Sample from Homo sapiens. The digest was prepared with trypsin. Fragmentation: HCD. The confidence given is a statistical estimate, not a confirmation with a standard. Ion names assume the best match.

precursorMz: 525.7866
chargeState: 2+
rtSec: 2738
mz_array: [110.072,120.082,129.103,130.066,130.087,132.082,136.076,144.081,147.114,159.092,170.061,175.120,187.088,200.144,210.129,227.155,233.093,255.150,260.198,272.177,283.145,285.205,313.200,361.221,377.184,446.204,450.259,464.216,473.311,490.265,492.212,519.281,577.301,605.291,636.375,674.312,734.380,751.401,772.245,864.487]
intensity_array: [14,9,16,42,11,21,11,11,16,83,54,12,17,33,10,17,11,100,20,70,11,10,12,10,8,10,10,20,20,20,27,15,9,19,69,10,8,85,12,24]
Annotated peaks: 147.114: y1+, 260.198: y2+, 473.311: y5+, 636.375: y6+, 751.401: y7+, 864.487: y8+, 129.103: y1-H2O+, 130.087: y1-NH3+, 734.380: y7-NH3+, 272.177: a2+, 377.184: int(YGGV), 136.076: immonium Y, 159.092: immonium W
Proposed peptide: WLN(+0.98)YGGVIK - 99%
Elemental formula: C51H75N11O13
Calculated mass: 1049.5546 Da
Precursor error: +3.9 ppm
Matched intensity: 45%
Cleavages seen: 6 of 8
Protein match: DNA primase small subunit (PRIM1, P49642)
Protein positions: 29-37
Precursor neutral mass: 1049.559 Da